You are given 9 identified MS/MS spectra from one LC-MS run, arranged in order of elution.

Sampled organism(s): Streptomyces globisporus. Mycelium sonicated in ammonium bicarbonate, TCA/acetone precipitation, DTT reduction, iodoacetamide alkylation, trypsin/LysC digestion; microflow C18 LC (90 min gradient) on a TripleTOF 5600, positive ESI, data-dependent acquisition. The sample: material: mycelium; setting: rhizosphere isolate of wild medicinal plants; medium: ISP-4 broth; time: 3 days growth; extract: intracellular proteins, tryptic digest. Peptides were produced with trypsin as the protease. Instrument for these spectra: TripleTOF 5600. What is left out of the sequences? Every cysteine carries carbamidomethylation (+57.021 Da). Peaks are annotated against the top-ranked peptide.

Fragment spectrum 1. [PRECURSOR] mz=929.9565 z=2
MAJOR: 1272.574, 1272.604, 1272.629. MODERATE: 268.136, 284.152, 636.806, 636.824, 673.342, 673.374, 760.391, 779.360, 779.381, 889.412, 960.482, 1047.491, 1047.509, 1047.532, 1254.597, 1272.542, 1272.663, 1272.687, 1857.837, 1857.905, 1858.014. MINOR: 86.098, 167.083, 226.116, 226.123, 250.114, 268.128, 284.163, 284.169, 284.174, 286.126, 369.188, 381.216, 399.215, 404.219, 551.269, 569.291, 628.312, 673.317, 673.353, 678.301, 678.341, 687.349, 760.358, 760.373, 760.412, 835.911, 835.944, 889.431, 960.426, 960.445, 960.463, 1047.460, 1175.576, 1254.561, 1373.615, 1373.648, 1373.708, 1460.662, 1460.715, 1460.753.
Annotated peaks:
404.22 y4
673.35 y7 +PAT
760.39 y8 +S
889.43 y9 +E
960.48 y10 +A
1047.51 y11 +S
1175.58 y12 +Q
1272.63 y13 +P
636.81 y13²⁺
1373.65 y14 +T
687.35 y14²⁺
1460.72 y15 +S
779.38 y16²⁺ +P
835.91 y17²⁺ +L
1254.60 y13-H2O
678.34 y14-H2O²⁺
284.16 b3-H2O
381.22 b4-H2O
569.29 b6-H2O
86.10 imm L/I
Leading candidate: STLPSTPQSAESPATGTAR
Posterior probability: 99%
Calculated mass: 1857.9068 Da
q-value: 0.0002

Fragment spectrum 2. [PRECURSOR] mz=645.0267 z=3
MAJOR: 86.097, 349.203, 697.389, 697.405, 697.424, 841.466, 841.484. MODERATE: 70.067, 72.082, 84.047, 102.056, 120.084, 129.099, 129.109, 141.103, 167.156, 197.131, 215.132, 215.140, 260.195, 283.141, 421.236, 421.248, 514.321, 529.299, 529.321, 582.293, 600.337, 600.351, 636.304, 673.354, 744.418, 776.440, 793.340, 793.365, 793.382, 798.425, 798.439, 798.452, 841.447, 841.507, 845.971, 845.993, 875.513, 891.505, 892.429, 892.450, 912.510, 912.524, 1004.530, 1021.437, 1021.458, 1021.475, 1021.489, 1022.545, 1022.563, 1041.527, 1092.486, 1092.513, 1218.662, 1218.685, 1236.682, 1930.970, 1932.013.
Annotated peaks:
529.30 y5
600.35 y6 +A
697.41 y7 +P
349.20 y7²⁺
798.45 y8 +T
845.99 y16²⁺
1022.56 b9
1236.68 b11 +LT
776.44 b7-H2O
875.51 b8-H2O
1218.69 b11-H2O
102.06 a1
215.14 a2
70.07 imm P
72.08 imm V
86.10 imm L/I
Leading candidate: EIGIRPQVELTPAGSLPR
Posterior probability: 90%
Calculated mass: 1932.0793 Da
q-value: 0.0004
Probably mixed in: KMFEEAGVEAPANLADLK, 3+, precursor 645.00. Ions: y8 841.48, b8 892.43, y9 912.52, b9 1021.48, b10 1092.51

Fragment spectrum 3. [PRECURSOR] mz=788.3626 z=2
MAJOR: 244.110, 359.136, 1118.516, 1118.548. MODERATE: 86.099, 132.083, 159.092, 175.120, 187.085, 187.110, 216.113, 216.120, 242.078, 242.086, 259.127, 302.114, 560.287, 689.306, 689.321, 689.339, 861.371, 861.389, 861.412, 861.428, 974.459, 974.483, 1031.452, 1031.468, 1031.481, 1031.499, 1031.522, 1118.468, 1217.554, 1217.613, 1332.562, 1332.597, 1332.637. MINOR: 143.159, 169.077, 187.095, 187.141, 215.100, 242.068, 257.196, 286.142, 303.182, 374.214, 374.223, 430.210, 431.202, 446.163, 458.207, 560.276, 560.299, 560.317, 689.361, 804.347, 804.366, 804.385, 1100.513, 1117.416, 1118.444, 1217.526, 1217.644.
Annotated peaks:
175.12 y1 +R
303.18 y2 +Q
374.21 y3 +A
560.30 y4 +W
689.34 y5 +E
804.37 y6 +D
861.39 y7 +G
431.20 y7²⁺
974.46 y8 +L
1031.50 y9 +G
1118.52 y10 +S
1217.61 y11 +V
1332.64 y12 +D
244.11 b2 +GW
359.14 b3 +D
458.21 b4 +V
1100.51 y10-H2O
216.11 a2
430.21 a4
187.11 internal-VS
286.14 internal-LGD
302.11 internal-WD
86.10 imm L/I
159.09 imm W
Leading candidate: GWDVSGLGDEWAQR
Posterior probability: 99%
Calculated mass: 1574.7114 Da
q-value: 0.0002

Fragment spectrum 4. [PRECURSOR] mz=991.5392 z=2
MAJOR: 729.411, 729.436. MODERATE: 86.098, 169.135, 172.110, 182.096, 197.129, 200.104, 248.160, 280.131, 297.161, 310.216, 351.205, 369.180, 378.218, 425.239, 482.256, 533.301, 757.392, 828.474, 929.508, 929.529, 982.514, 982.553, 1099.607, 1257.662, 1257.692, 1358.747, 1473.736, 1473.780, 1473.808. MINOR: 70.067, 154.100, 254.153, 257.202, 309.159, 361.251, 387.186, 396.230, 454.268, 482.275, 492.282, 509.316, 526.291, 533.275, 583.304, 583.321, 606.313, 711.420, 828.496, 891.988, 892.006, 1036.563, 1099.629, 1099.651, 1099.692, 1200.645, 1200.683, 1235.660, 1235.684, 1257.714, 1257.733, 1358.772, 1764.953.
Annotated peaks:
248.16 y2 +TK
361.25 y3 +I
533.30 y5 +GD
729.41 y7 +PV
828.47 y8 +V
929.53 y9 +T
1099.63 y11 +GI
1200.68 y12 +T
1257.71 y13 +G
1358.75 y14 +T
1473.78 y15 +D
891.99 y18²⁺ +PVI
200.10 b2 +QA
297.16 b3 +P
396.23 b4 +V
509.32 b5 +I
1764.95 y18-H2O
182.10 b2-H2O
280.13 b3-NH3
378.22 b4-H2O
492.28 b5-NH3
606.31 b6-H2O
1235.66 b13-H2O
172.11 a2
982.55 parent-H2O²⁺
169.14 internal-PV-CO
197.13 internal-PV
369.18 internal-PVGD
387.19 internal-IDTG
425.24 internal-PVID
526.29 internal-PVIDT
70.07 imm P
86.10 imm L/I
Leading candidate: QAPVIDTGTGITVPVGDITK
Posterior probability: 99%
Calculated mass: 1981.0732 Da
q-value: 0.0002

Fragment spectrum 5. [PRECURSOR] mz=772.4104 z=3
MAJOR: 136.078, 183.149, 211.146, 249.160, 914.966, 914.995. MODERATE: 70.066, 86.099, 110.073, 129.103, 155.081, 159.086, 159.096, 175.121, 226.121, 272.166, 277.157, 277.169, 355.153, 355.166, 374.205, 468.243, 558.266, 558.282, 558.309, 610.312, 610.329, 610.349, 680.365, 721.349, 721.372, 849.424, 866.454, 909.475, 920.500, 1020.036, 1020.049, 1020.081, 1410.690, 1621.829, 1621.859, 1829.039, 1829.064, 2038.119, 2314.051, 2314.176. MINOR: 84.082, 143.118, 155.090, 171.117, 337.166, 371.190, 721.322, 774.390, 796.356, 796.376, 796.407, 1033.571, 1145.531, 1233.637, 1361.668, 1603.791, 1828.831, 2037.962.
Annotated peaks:
558.28 y5
721.35 y6 +Y
920.50 y8 +AK
1033.57 y9 +I
1233.64 y11 +AE
866.45 y16²⁺
914.97 y17²⁺ +P
1020.05 y19²⁺ +PL
680.37 y19³⁺
277.16 b2 +LY
374.21 b3 +P
129.10 y1-H2O
249.16 a2
371.19 internal-EIQ
468.24 internal-PGAEI
70.07 imm P
84.08 imm K-NH3
86.10 imm L/I
136.08 imm Y
Leading candidate: LYPLPGAEIQAEIAKYPNAEK
Posterior probability: 90%
Calculated mass: 2314.2209 Da
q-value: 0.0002

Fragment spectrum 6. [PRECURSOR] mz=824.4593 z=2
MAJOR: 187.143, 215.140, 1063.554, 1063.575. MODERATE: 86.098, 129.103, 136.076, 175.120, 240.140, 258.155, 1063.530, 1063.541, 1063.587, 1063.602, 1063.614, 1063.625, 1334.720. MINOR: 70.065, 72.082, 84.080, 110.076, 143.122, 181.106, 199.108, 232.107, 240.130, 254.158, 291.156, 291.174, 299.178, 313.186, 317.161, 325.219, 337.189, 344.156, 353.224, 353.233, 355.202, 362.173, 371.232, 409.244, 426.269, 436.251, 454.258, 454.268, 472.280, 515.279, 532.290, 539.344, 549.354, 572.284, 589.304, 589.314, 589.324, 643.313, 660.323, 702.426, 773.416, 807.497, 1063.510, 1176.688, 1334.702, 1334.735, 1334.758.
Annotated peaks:
589.32 y6
702.43 y7 +L
1063.58 y10 +PTY
532.29 y10²⁺
1334.74 y13 +GTL
215.14 b2 +TL
371.23 b4 +VG
472.28 b5 +T
129.10 y1-H2O
353.22 b4-H2O
454.27 b5-H2O
187.14 a2
362.17 internal-PTY
589.30 internal-PTYLN
70.07 imm P
72.08 imm V
84.08 imm K-NH3
86.10 imm L/I
136.08 imm Y
Leading candidate: TLVGTLPTYLNALSGK
Posterior probability: 90%
Calculated mass: 1646.9243 Da
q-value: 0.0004

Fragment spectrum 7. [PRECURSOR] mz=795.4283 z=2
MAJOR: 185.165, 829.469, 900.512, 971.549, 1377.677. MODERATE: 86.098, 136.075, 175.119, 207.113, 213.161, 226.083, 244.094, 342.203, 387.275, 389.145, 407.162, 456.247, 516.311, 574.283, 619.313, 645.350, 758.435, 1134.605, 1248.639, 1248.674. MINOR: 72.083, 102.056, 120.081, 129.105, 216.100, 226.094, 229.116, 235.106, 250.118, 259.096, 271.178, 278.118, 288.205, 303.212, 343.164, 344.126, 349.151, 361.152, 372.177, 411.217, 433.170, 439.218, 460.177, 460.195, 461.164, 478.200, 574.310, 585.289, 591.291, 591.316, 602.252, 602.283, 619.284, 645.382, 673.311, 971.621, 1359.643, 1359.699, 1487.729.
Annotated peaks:
175.12 y1 +R
288.21 y2 +L
387.28 y3 +V
516.31 y4 +E
645.35 y5 +E
758.44 y6 +L
829.47 y7 +A
900.51 y8 +A
971.55 y9 +A
1134.61 y10 +Y
1248.67 y11 +N
1377.68 y12 +E
213.16 b2 +LV
342.20 b3 +E
456.25 b4 +N
619.31 b5 +Y
271.18 y2-NH3
1359.70 y12-H2O
439.22 b4-NH3
602.28 b5-NH3
673.31 b6-NH3
185.17 a2
591.32 a5
207.11 internal-YA-CO
226.08 internal-EN-H2O
229.12 internal-VE
235.11 internal-YA
244.09 internal-EN
349.15 internal-NYA
372.18 internal-LEE
72.08 imm V
86.10 imm L/I
102.06 imm E
136.08 imm Y
Leading candidate: LVENYAAALEEVLR
Posterior probability: 99%
Calculated mass: 1588.8461 Da
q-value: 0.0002

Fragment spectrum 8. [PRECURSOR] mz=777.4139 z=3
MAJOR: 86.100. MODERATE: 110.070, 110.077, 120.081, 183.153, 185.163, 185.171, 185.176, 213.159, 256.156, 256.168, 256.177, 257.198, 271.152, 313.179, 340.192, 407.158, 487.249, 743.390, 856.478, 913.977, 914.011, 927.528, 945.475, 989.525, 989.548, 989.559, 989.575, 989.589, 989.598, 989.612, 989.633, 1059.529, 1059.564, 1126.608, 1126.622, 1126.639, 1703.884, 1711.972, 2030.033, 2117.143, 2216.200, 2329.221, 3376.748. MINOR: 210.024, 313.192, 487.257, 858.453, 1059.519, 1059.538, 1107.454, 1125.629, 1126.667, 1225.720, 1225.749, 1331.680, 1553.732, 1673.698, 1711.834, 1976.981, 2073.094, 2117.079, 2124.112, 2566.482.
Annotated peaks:
989.58 y9
1126.64 y10 +H
1225.72 y11 +V
1711.97 y15
856.48 y15²⁺
913.98 y16²⁺ +D
1059.56 y19²⁺ +SGF
213.16 b2 +IV
185.16 a2
407.16 internal-SGFD
487.26 internal-PLEF
110.07 imm H
120.08 imm F
Leading candidate: IVSGFDPLEFVHPLIASAVYR
Posterior probability: 90%
Calculated mass: 2329.2471 Da
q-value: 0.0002

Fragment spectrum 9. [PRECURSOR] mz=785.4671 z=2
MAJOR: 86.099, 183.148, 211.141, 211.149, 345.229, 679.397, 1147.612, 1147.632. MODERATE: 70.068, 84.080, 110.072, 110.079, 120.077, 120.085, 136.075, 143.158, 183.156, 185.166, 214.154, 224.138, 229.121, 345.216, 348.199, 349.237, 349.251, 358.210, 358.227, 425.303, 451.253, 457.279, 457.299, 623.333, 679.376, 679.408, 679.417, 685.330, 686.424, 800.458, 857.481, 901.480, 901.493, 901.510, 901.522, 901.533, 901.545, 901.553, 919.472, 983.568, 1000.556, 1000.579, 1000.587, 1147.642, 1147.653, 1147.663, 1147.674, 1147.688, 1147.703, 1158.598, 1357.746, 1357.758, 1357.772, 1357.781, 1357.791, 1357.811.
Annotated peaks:
345.23 y3 +GLR
686.42 y6 +ILD
800.46 y7 +N
901.51 y8 +T
451.25 y8²⁺
1000.58 y9 +V
1147.64 y10 +F
1357.78 y12 +PL
679.40 y12²⁺
983.57 y9-NH3
185.17 a2
358.21 internal-PLF
457.28 internal-PLFV
70.07 imm P
86.10 imm L/I
Leading candidate: VIPLFVTNILDGLR
Posterior probability: 99%
Calculated mass: 1568.9290 Da
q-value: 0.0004